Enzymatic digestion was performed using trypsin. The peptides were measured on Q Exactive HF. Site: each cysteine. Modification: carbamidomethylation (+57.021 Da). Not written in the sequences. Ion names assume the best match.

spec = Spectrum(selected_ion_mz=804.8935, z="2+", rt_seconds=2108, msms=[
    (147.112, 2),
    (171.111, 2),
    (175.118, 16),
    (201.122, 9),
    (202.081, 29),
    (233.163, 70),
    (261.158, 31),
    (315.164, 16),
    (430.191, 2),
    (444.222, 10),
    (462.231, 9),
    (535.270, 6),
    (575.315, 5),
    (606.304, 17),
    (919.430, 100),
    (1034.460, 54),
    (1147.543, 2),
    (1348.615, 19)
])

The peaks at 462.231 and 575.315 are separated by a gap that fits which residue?
Observed difference: 113.084. Matching residue: leucine or isoleucine (L/I). Residue mass: 113.084.

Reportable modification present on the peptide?
No reportable modification.

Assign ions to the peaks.
147.112: y1 | 201.122: int. IS | 202.081: int. SN | 233.163: a2 | 261.158: b2 | 315.164: int. ISN | 430.191: int. SNID | 444.222: b4-H2O | 462.231: b4 | 535.270: y5 | 575.315: b5 | 606.304: y6 | 919.430: y9 | 1034.460: y10 | 1147.543: y11 | 1348.615: y13

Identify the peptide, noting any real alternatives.
FISNIDPTDAGETTK
Estimated probability: 99%